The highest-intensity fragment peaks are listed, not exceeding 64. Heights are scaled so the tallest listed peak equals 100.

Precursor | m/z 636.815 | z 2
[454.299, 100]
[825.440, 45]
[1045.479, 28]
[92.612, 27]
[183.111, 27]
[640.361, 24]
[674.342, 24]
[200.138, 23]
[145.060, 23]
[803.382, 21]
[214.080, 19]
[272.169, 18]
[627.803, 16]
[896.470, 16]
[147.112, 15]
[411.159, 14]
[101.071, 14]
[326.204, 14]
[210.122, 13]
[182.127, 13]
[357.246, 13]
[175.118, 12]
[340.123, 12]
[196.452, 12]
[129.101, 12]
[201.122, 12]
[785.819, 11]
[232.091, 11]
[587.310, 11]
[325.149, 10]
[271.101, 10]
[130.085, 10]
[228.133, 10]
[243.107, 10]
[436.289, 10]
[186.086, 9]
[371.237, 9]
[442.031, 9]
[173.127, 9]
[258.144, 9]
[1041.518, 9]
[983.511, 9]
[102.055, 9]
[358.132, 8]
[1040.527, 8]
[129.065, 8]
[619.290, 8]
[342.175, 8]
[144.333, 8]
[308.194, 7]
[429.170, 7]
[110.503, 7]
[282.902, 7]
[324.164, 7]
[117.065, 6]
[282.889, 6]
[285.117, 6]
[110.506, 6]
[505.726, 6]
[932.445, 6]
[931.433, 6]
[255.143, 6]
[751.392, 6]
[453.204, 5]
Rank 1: QVNQESSEVPR
How sure: 99%
Molecular formula: C51H85N17O21; Matched intensity: 29%; Neutral mass: 1271.615 Da; Residues whose order the peaks leave open: Q1-V2, S7-E8
Fragment ions: 175.12: y1, 272.17: y2, 371.24: y3, 587.31: y5, 674.34: y6, 803.38: y7, 931.43: y8, 1045.48: y9, 228.13: b2, 342.18: b3, 255.14: y2-NH3, 210.12: b2-H2O, 324.16: b3-H2O, 325.15: b3-NH3, 453.20: b4-NH3, 101.07: a1, 200.14: a2, 627.80: precursor-H2O²⁺, 102.06: Imm-E
Likely interfering peptide: SGSGSAGQGEPPIK [z=2] - 145.06: b2, 147.11: y1, 232.09: b3, 357.25: y3, 454.30: y4, 640.36: y6, 825.44: y8, 896.47: y9, 983.51: y10, 1040.53: y11

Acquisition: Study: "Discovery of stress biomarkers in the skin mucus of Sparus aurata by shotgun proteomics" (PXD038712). The specimen is from Sparus aurata. The sample: material: skin mucus; treatment: hypoxia. Proteins were subjected to digestion with trypsin. The data come from Q Exactive.